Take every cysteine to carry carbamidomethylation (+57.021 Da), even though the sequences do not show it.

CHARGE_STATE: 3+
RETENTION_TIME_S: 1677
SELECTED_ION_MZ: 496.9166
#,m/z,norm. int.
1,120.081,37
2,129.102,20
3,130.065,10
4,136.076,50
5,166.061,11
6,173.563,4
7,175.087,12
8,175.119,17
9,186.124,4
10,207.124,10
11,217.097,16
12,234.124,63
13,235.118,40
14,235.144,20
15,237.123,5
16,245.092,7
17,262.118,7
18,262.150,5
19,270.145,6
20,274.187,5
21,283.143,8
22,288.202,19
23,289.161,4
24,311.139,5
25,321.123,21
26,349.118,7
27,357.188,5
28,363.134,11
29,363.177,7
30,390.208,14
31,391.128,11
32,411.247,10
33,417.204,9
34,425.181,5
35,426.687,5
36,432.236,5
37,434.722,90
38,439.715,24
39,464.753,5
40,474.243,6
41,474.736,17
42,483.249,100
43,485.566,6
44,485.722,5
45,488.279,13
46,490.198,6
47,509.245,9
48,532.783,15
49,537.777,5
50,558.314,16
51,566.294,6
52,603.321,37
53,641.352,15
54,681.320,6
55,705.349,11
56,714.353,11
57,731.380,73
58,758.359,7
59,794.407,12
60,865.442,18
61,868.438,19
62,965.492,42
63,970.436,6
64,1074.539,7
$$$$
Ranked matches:
1. NFYVPHQNVQSR (99%)
Formula: C66H97N21O19
Calculated mass: 1487.7270 Da
Precursor error: +0.7 ppm
Explained intensity: 64%
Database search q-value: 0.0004
Order not fixed by the main ion series: N1-F2, N8-V9
Assigned peaks: [(175.119, "y1"), (262.150, "y2"), (390.208, "y3"), (603.321, "y5"), (731.380, "y6"), (868.438, "y7"), (434.722, "y7++"), (965.492, "y8"), (483.249, "y8++"), (532.783, "y9++"), (262.118, "b2"), (425.181, "b3"), (758.359, "b6"), (714.353, "y6-NH3"), (357.188, "y6-H2O++"), (474.243, "y8-H2O++"), (474.736, "y8-NH3++"), (245.092, "b2-NH3"), (234.124, "a2"), (207.124, "int(PH-CO)"), (235.118, "int(PH)"), (283.143, "int(FY-CO)"), (311.139, "int(FY)"), (363.177, "int(PHQ)"), (120.081, "F immonium"), (136.076, "Y immonium")]

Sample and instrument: The protease here was trypsin. Measurements were performed with Orbitrap Fusion as the instrument.